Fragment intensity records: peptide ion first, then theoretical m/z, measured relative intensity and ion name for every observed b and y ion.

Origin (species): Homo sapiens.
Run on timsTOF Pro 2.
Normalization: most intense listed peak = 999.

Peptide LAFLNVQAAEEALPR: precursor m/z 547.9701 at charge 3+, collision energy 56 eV
175.119 313 y1
272.172 747 y2
332.197 210 b3
385.256 583 y3
445.281 98 b4
456.293 999 y4
559.324 425 b5
585.336 149 y5
658.392 341 b6
714.378 383 y6
785.415 565 y7
856.452 411 y8
857.488 112 b8
984.511 313 y9
1083.579 318 y10
1197.622 173 y11

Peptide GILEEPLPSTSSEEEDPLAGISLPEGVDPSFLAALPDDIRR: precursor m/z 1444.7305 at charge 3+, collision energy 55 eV
386.209 950 y6++
413.239 514 b4
442.751 603 y7++
444.304 583 y3
478.270 860 y8++
542.282 425 b5
559.331 544 y4
639.335 682 b6
643.864 682 y11++
735.907 653 y13++
752.419 761 b7
771.411 870 y6
793.420 761 y14++
842.954 455 y15++
871.465 999 y16++
884.495 712 y7
984.513 583 y18++
1026.569 228 y9
1037.551 465 b10
1084.571 514 y20++
1139.653 178 y10
1141.113 722 y21++
1169.624 524 y22++
1205.142 386 y23++
1310.211 475 y25++
1367.724 564 y26++
1432.245 415 y27++
1470.806 851 y13
1604.804 406 y30++
1648.320 425 y31++
1698.844 415 y32++
1790.886 663 y34++
1895.955 623 y36++

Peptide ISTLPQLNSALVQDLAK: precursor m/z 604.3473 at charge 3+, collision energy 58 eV
302.171 790 b3
331.234 999 y3
415.255 627 b4
429.258 173 y8++
446.261 209 y4
512.308 372 b5
574.320 663 y5
640.366 690 b6
673.388 872 y6
786.472 454 y7
857.509 736 y8
944.541 400 y9
1025.563 118 b10
1058.584 245 y10
1171.668 164 y11
1299.727 236 y12

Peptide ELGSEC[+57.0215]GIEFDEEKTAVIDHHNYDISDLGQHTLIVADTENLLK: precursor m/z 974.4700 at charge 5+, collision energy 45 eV
147.113 801 y1
243.134 627 b2
300.155 813 b3
373.281 837 y3
387.187 360 b4
487.324 558 y4
616.366 302 y5
717.414 569 y6
733.282 999 b7
832.441 523 y7
846.366 732 b8
903.478 813 y8
1002.547 476 y9
1115.631 476 y10
1122.477 105 b10
1228.715 534 y11
1236.635 383 y22++
1329.762 128 y12
1366.547 105 b12
1466.821 105 y13
1751.894 105 y31++
1967.044 128 y18

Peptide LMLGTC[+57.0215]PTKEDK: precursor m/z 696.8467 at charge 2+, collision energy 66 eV
245.132 865 b2
391.182 790 y3
519.277 686 y4
620.325 924 y5
717.378 701 y6
877.408 686 y7
978.456 731 y8
1035.478 999 y9
1131.554 984 b10
1148.562 164 y10

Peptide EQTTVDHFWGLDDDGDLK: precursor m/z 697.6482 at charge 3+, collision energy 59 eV
260.197 979 y2
375.224 683 y3
389.167 550 y7++
406.183 550 b7++
432.245 999 y4
547.272 918 y5
601.267 418 b10++
662.299 510 y6
709.323 785 y12++
715.323 316 b12++
766.836 673 y13++
777.326 550 y7
866.894 622 y15++
890.410 296 y8
917.418 591 y16++
947.432 530 y9
1133.511 612 y10
1280.579 673 y11
1314.611 479 b11
1532.665 112 y13

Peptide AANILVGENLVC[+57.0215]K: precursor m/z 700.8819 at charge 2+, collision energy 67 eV
257.124 999 b3
307.143 744 y2
370.208 357 b4
406.212 401 y3
483.293 226 b5
519.296 387 y4
582.361 365 b6
633.339 343 y5
639.382 335 b7
762.381 510 y6
819.403 182 y7
882.468 481 b9
918.471 314 y8
1031.555 525 y9
1144.639 306 y10
1258.682 219 y11